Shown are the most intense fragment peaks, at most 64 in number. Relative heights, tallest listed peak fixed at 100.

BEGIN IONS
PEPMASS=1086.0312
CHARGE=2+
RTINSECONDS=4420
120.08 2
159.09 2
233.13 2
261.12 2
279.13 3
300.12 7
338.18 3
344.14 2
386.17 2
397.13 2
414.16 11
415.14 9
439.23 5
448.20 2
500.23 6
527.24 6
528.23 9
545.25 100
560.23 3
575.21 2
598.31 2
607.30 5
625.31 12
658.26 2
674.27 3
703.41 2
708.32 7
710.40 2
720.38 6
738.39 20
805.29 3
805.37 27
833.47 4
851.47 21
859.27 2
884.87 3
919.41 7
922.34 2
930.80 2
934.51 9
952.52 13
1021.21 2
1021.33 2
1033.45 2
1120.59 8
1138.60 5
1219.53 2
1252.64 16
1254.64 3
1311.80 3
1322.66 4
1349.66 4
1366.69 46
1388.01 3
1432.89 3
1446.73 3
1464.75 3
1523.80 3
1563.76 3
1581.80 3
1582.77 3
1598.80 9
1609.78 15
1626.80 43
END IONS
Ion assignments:
448.20 → y4
545.25 → y5 +P
708.32 → y6 +Y
805.37 → y7 +P
919.41 → y8 +N
1033.45 → y9 +N
1219.53 → y10 +W
338.18 → b3 +ISH
439.23 → b4 +T
625.31 → b5 +W
738.39 → b6 +L
851.47 → b7 +L
952.52 → b8 +T
1138.60 → b9 +W
1252.64 → b10 +N
1366.69 → b11 +N
1626.80 → b13 +PY
344.14 → y3-17
527.24 → y5-18
528.23 → y5-17
607.30 → b5-18
720.38 → b6-18
833.47 → b7-18
934.51 → b8-18
1120.59 → b9-18
1349.66 → b11-17
1609.78 → b13-17
710.40 → a6
1598.80 → a13
233.13 → internal PY-28
261.12 → internal PY
300.12 → internal PSD
414.16 → internal PSDN
560.23 → internal PYPSD
674.27 → internal PYPSDN
159.09 → imm W
Rank 1: ISHTWLLTWNNPYPSDNL
Chance of being right: 99%
PTMs: none
Formula: C101H143N25O29
Matched intensity: 84%
Observed mass: 2170.048 Da
Stretches of unproven order: I1-H3, S15-L18

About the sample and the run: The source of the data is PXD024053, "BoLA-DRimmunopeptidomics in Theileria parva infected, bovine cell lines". Organism: Bos taurus. Prep note: protease digestion skipped.